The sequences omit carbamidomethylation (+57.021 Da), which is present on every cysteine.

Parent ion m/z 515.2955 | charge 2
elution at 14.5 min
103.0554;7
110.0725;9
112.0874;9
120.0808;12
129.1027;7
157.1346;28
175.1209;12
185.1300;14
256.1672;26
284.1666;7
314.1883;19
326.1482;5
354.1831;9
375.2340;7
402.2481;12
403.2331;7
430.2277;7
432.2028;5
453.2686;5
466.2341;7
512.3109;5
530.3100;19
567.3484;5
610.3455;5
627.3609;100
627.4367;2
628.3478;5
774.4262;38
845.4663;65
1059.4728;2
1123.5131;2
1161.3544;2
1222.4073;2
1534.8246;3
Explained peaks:
112.0874,imm R-NH3
120.0808,imm F
157.1346,a2
175.1209,y1
185.1300,b2
256.1672,b3
314.1883,y5^2
402.2481,y3
403.2331,b4
530.3100,y4
610.3455,b6-H2O
627.3609,y5
628.3478,b6
774.4262,y6
845.4663,y7
Peptide candidates:
#1 ALAFPQQVR 0.99
Modifications: none
Molecular formula: C47H76N14O12
Explained intensity: 79%
Bond coverage: 6 of 8
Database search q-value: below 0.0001
Observed mass: 1028.576 Da

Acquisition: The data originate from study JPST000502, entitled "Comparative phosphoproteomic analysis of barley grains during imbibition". Conditions of this sample: organism: Hordeum vulgare; strain: Golden Promise; material: embryo; extract: phosphopeptide enrichment (HAMMOC, titania). Proteins were digested with trypsin. Mass spectrometer: TripleTOF 5600.